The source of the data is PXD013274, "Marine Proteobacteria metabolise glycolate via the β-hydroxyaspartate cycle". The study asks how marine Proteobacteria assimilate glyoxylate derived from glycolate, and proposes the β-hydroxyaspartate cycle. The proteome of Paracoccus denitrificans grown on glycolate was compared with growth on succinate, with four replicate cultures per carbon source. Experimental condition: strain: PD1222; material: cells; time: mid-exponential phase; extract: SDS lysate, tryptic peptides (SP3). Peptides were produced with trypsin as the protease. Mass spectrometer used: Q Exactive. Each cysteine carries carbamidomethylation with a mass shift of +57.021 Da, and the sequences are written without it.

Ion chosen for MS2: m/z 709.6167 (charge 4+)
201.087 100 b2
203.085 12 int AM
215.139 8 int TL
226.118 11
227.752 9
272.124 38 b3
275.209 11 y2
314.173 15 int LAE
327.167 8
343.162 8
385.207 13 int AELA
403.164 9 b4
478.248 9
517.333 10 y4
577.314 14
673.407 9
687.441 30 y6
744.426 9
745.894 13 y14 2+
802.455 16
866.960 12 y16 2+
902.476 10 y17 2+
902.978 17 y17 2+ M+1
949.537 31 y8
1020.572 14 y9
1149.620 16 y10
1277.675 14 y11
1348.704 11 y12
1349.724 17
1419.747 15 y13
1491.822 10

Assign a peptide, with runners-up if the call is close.
AEAMATAATTLAELAAAQEAFDGIELKK
Assignment confidence: 0.99

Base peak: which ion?
mz=201.087; ion=b2; description=the first 2 residues (AE), charge 1+

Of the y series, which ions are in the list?
y2, y4, y6, y8, y9, y10, y11, y12, y13, y14, y16 and y17.